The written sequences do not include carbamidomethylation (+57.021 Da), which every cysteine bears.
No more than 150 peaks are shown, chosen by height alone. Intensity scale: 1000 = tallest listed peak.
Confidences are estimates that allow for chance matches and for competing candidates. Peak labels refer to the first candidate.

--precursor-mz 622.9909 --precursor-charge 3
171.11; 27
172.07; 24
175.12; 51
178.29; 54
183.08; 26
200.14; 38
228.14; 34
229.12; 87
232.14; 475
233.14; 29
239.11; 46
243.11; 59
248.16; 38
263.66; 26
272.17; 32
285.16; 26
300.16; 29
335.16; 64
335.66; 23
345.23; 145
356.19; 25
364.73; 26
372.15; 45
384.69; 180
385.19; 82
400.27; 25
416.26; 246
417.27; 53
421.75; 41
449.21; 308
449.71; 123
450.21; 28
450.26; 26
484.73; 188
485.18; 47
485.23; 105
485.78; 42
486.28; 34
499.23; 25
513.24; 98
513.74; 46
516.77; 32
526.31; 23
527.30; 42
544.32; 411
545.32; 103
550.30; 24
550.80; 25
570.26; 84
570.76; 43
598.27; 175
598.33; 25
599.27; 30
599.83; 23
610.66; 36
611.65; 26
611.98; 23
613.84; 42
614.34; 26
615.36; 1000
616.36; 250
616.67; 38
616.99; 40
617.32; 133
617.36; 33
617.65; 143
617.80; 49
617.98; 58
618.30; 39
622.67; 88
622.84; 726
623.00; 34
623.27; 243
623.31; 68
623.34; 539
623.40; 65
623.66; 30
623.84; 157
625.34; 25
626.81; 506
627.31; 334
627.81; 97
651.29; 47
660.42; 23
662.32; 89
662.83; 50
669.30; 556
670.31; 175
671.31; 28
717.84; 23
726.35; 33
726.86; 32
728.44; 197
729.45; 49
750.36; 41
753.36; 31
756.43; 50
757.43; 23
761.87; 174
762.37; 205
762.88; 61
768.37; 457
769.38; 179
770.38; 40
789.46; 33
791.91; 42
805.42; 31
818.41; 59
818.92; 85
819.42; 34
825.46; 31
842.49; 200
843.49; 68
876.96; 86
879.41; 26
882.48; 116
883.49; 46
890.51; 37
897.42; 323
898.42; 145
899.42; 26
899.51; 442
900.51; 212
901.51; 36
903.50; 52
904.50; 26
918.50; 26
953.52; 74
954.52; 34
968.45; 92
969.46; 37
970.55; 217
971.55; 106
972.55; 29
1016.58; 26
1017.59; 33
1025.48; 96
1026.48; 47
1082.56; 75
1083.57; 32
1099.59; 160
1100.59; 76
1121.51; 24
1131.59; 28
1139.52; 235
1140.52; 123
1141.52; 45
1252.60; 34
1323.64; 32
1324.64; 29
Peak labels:
171.11	int(AV)
172.07	int(GN)
175.12	y1
200.14	int(NL-CO)
228.14	int(NL)
229.12	int(DI)
232.14	y2
233.14	y2 13C
239.11	b2
243.11	int(AGN)
285.16	int(GNL)
300.16	int(DIA)
335.16	b6 2+
335.66	b6 2+ 13C
345.23	y3
356.19	int(AGNL)
364.73	y7 2+
372.15	int(EAGN)
384.69	b7 2+
385.19	b7 2+ 13C
416.26	y4
417.27	y4 13C
421.75	y8 2+
449.21	b8 2+
449.71	b8 2+ 13C
450.21	b8 2+ 13C2
450.26	y9 2+
484.73	b9 2+
485.18	b4
485.23	b9 2+ 13C
485.78	y10 2+
486.28	y10 2+ 13C
513.24	b10 2+
513.74	b10 2+ 13C
527.30	y5-NH3
544.32	y5
545.32	y5 13C
550.30	y11 2+
550.80	y11 2+ 13C
570.26	b11 2+
570.76	b11 2+ 13C
598.27	b5
598.33	y6-NH3
599.27	b5 13C
599.83	y12 2+
615.36	y6
616.36	y6 13C
616.99	p-H2O 3+
617.32	p-NH3 3+
617.65	p-NH3 3+ 13C
617.80	b12-H2O 2+
617.98	p-NH3 3+ 13C2
618.30	b12-H2O 2+ 13C
626.81	b12 2+
627.31	b12 2+ 13C
627.81	b12 2+ 13C2
651.29	b6-H2O
662.32	b13 2+
662.83	b13 2+ 13C
669.30	b6
670.31	b6 13C
671.31	b6 13C2
717.84	b14-NH3 2+
726.35	b14 2+
726.86	b14 2+ 13C
728.44	y7
729.45	y7 13C
750.36	b7-H2O
753.36	b15-NH3 2+
761.87	b15 2+
762.37	b15 2+ 13C
762.88	b15 2+ 13C2
768.37	b7
769.38	b7 13C
770.38	b7 13C2
818.41	b16 2+
818.92	b16 2+ 13C
819.42	b16 2+ 13C2
825.46	y8-NH3
842.49	y8
843.49	y8 13C
879.41	b8-H2O
882.48	y9-NH3
883.49	y9-NH3 13C
897.42	b8
898.42	b8 13C
899.42	b8 13C2
899.51	y9
900.51	y9 13C
901.51	y9 13C2
953.52	y10-NH3
954.52	y10-NH3 13C
968.45	b9
969.46	b9 13C
970.55	y10
971.55	y10 13C
972.55	y10 13C2
1025.48	b10
1026.48	b10 13C
1082.56	y11-NH3
1083.57	y11-NH3 13C
1099.59	y11
1100.59	y11 13C
1121.51	b11-H2O
1139.52	b11
1140.52	b11 13C
1141.52	b11 13C2
1252.60	b12
1323.64	b13
1324.64	b13 13C
Candidate: HTMDIAVEAGNLAQAIGR (high)
Modified residues: none; Calculated monoisotopic mass: 1865.9418 Da; Precursor mass error: +4.9 ppm; Explained intensity: 81%; Bonds covered: 15 of 17; Protein match: Transcription termination/antitermination protein NusA (nusA, P0AFF8); Protein positions: 303-320; Neutral mass: 1865.951 Da; Residues the ladder does not order: H1-T2, M3-D4

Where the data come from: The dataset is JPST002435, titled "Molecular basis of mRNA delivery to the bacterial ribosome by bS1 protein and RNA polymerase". The biological source of the sample is Escherichia coli. The study examines how the 30S ribosomal subunit is recruited to mRNAs by ribosomal protein bS1 and RNA polymerase, combining cryo-EM, single-molecule fluorescence and whole-cell cross-linking mass spectrometry. These runs are peptide size-exclusion fractions of one cross-linked E. coli sample enriched by RNA polymerase (RpoB) pull-down, each injected once or twice. Sample conditions: fraction: peptide SEC fraction 10. Digestion of the proteins employed trypsin. Acquisition details: instrument Orbitrap Fusion Lumos, fragmentation HCD.